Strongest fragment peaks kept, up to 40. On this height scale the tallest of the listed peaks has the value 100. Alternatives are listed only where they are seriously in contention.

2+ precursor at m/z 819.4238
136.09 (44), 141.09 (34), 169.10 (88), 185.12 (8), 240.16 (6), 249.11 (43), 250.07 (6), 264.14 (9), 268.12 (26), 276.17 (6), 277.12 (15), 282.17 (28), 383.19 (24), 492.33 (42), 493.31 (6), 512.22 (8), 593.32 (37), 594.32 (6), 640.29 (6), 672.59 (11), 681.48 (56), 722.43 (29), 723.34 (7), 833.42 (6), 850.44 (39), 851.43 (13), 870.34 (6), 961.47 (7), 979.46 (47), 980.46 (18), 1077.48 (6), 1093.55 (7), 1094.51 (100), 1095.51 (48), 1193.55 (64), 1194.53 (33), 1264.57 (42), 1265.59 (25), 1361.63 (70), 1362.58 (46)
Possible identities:
1. LYPAVDEQETPLPR(+10) (high, 99%)
PTMs: a heavy SILAC label on R14
Formula: C67[13C]6H114N14[15N]4O24
Error: -0.3 ppm
Matched intensity: 81%
Cleavages seen: 11 of 13
Species: Homo sapiens
Measured neutral mass: 1636.833 Da
Order not fixed by the main ion series: L1-Y2, P11-L12
Fragment ions:
y1 +R(+10)	185.12
y2 +P	282.17
y4 +PL	492.33
y5 +T	593.32
y6 +E	722.43
y7 +Q	850.44
y8 +E	979.46
y9 +D	1094.51
y10 +V	1193.55
y11 +A	1264.57
y12 +P	1361.63
y12^2	681.48
b2 +LY	277.12
y2-H2O	264.14
y7-NH3	833.42
y8-H2O	961.47
y9-NH3	1077.48
y12-H2O^2	672.59
a2	249.11
Y immonium	136.09
y4 iso1	493.31
y5 iso1	594.32
y6 iso1	723.34
y7 iso1	851.43
y8 iso1	980.46
y9 iso1	1095.51
y10 iso1	1194.53
y11 iso1	1265.59
y12 iso1	1362.58

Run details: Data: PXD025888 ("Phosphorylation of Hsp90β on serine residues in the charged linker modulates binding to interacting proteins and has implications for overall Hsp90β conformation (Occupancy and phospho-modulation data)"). This one is from Homo sapiens. The spectra were recorded on Orbitrap Fusion. Fragments were measured at unit resolution, so match them within 0.5 m/z.